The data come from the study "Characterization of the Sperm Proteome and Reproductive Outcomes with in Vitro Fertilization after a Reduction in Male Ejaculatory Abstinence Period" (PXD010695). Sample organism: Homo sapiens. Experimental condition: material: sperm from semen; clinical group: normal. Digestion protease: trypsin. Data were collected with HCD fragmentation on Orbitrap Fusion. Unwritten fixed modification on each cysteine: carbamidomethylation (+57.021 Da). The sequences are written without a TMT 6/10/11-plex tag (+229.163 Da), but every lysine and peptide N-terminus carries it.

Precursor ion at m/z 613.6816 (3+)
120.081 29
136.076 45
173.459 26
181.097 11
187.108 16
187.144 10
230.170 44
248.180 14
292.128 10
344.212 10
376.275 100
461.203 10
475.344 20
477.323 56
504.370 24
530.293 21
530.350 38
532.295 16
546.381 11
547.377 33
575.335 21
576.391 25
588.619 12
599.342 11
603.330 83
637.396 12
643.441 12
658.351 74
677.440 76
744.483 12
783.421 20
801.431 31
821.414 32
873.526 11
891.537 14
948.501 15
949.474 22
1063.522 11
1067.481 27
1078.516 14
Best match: STGGAPTFN[Deamidated]VTVTK [very high]
Modifications: deamidation on N9 | Molecular formula: C76[13C]8H137N17[15N]2O26 | Calculated mass: 1838.0191 Da | Precursor error: +2.1 ppm | Bond coverage: 9 of 13 | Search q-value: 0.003 | Protein match: Profilin-1 (PFN1, P07737) | Species: Homo sapiens | Observed mass: 1838.023 Da
Peak assignments:
m/z 120.081: imm(F)
m/z 230.170: tag ion
m/z 376.275: y1+
m/z 461.203: internal-PTFN[Deamidated]
m/z 477.323: y2+
m/z 532.295: b4+
m/z 575.335: a5+
m/z 576.391: y3+
m/z 603.330: b5+
m/z 677.440: y4+
m/z 783.421: b7-H2O+
m/z 801.431: b7+
m/z 873.526: y6-H2O+
m/z 891.537: y6+
m/z 948.501: b8+
m/z 1063.522: b9+